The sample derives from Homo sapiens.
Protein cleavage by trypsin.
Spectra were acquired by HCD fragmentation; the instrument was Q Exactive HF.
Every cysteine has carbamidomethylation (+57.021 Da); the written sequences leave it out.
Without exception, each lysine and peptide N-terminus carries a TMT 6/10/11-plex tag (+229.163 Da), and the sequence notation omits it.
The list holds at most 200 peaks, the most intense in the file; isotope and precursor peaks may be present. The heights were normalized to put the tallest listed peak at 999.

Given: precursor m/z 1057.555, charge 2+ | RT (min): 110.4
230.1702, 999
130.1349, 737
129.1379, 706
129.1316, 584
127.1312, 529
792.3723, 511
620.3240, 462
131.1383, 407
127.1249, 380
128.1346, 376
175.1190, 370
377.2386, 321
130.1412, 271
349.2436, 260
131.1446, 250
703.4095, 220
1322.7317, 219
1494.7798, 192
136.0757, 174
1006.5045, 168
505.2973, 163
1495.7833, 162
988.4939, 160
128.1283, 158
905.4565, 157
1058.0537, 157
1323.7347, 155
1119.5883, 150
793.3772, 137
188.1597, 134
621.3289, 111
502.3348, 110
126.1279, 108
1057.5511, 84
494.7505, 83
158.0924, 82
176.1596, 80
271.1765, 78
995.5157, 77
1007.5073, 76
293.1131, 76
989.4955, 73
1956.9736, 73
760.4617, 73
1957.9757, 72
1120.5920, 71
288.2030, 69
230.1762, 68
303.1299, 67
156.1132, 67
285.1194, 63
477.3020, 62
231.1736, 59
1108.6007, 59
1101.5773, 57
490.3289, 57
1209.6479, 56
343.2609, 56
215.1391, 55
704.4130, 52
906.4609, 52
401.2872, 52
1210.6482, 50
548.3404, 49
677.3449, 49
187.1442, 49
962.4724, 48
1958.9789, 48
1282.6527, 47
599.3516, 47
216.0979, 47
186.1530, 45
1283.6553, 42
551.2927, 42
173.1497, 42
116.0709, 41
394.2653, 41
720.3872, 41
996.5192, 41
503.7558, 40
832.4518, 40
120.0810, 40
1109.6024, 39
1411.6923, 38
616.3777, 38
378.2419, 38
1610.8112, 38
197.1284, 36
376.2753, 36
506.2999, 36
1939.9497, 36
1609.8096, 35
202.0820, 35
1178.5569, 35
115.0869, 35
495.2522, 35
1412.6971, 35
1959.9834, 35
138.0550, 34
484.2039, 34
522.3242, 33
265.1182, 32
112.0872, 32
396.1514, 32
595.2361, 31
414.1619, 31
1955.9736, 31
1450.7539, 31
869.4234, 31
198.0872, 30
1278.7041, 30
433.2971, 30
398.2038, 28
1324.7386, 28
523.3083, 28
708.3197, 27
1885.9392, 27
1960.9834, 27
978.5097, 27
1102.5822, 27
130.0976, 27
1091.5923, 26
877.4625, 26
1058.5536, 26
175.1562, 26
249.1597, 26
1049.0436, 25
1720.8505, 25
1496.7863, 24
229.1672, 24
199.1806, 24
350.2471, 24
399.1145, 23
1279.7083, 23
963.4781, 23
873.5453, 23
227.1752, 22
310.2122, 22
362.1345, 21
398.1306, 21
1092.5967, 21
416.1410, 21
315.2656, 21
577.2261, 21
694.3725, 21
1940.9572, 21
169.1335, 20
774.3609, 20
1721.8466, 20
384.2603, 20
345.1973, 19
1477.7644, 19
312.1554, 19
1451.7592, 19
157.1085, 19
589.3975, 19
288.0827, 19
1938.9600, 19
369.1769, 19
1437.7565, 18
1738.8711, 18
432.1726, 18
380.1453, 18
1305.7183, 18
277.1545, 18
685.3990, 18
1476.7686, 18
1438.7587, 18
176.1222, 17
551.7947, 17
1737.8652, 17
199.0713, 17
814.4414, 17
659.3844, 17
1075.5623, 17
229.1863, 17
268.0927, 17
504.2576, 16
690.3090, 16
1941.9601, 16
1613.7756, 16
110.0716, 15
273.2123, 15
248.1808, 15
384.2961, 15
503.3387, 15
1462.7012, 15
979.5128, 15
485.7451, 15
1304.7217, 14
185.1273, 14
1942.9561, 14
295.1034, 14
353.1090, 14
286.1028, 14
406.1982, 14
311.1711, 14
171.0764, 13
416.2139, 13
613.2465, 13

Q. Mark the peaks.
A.
175.12 y1 +R
288.20 y2 +L
401.29 y3 +I
502.33 y4 +T
616.38 y5 +N
703.41 y6 +S
832.45 y7 +Q[+0.9840]
995.52 y8 +Y
1108.60 y9 +L
1209.65 y10 +T
1322.73 y11 +L
1437.76 y12 +D
1494.78 y13 +G
1609.81 y14 +D
1737.87 y15 +Q
377.24 b1 +F
505.30 b2 +Q
620.32 b3 +D
677.34 b4 +G
792.37 b5 +D
905.46 b6 +L
1006.50 b7 +T
1119.59 b8 +L
1282.65 b9 +Y
1411.69 b10 +Q[+0.9840]
157.11 y1-H2O
158.09 y1-NH3
271.18 y2-NH3
384.26 y3-NH3
599.35 y5-NH3
685.40 y6-H2O
814.44 y7-H2O
1304.72 y11-H2O
1476.77 y13-H2O
1477.76 y13-NH3
1720.85 y15-NH3
774.36 b5-H2O
988.49 b7-H2O
1101.58 b8-H2O
349.24 a1
477.30 a2
877.46 a6
978.51 a7
1091.59 a8
1049.04 precursor-NH3++
1057.55 precursor++
187.14 internal LT-CO
197.13 internal LT-H2O
198.09 internal NT-H2O
199.18 internal IL-CO
202.08 internal SN
215.14 internal LT
216.10 internal NT
227.18 internal IL
249.16 internal LY-CO
265.12 internal YQ[+0.9840]-CO
277.15 internal LY
285.12 internal SNT-H2O
288.08 internal DGD
293.11 internal YQ[+0.9840]
303.13 internal SNT
362.13 internal YQ[+0.9840]S-H2O
380.15 internal YQ[+0.9840]S
406.20 internal LYQ[+0.9840]
416.14 internal QDGD
416.21 internal SNTI
432.17 internal Q[+0.9840]SNT
112.09 imm R-NH3
120.08 imm F
136.08 imm Y
230.17 cleaved tag
126.13 reporter
127.12 reporter
127.13 reporter
128.13 reporter
128.13 reporter
129.13 reporter
129.14 reporter
130.13 reporter
130.14 reporter
131.14 reporter
131.14 reporter
176.12 y1 M+1
231.17 cleaved tag M+1
350.25 a1 M+1
378.24 b1 M+1
503.34 y4 M+1
506.30 b2 M+1
621.33 b3 M+1
704.41 y6 M+1
793.38 b5 M+1
906.46 b6 M+1
979.51 a7 M+1
989.50 b7-H2O M+1
996.52 y8 M+1
1007.51 b7 M+1
1058.05 precursor++ M+1
1058.55 precursor++ M+2
1092.60 a8 M+1
1102.58 b8-H2O M+1
1109.60 y9 M+1
1120.59 b8 M+1
1210.65 y10 M+1
1283.66 b9 M+1
1305.72 y11-H2O M+1
1323.73 y11 M+1
1324.74 y11 M+2
1412.70 b10 M+1
1438.76 y12 M+1
1495.78 y13 M+1
1496.79 y13 M+2
1610.81 y14 M+1
1721.85 y15-NH3 M+1
1738.87 y15 M+1

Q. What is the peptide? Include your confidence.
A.
- FQDGDLTLYQ[+0.9840]SNTILR (confidence 99%)

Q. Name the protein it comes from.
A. Glutathione S-transferase P (GSTP1, P09211), residues 56 to 71.

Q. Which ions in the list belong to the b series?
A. b1, b2, b3, b4, b5, b6, b7, b8, b9 and b10.

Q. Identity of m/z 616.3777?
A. The ion observed at m/z 616.3777 is y5. It represents the last 5 residues (NTILR), charge 1+.

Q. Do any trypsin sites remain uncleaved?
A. Zero missed sites.